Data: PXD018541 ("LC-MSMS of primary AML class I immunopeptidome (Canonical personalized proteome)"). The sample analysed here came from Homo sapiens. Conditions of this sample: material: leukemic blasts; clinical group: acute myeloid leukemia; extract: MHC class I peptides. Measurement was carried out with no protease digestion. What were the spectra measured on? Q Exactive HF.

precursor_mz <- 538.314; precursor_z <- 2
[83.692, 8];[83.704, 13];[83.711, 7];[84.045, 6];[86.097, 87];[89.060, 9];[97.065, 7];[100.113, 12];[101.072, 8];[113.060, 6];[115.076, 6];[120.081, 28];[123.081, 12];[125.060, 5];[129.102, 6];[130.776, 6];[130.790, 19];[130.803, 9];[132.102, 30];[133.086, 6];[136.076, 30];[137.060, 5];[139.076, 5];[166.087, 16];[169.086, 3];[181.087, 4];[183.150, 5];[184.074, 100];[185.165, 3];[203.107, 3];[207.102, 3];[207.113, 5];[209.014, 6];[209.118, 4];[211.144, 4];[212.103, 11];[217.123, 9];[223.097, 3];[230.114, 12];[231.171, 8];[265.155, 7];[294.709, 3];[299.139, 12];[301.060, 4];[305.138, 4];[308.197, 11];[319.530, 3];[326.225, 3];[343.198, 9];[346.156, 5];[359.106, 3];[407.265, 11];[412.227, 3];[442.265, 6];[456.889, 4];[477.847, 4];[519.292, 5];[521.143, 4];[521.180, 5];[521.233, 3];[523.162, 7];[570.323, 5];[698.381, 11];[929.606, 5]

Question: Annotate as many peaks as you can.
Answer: 166.087 (y1) | 265.155 (y2) | 230.114 (b2) | 343.198 (b3) | 442.265 (b4) | 570.323 (b5) | 698.381 (b6) | 212.103 (b2-H2O) | 84.045 (immonium Q-NH3) | 86.097 (immonium L/I) | 101.072 (immonium Q) | 120.081 (immonium F)

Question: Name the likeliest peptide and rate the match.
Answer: TQLVQQIVF - 0.90

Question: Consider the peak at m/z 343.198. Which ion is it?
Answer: Ion b3 is the peak at m/z 343.198: the first 3 residues (TQL), charge 1+.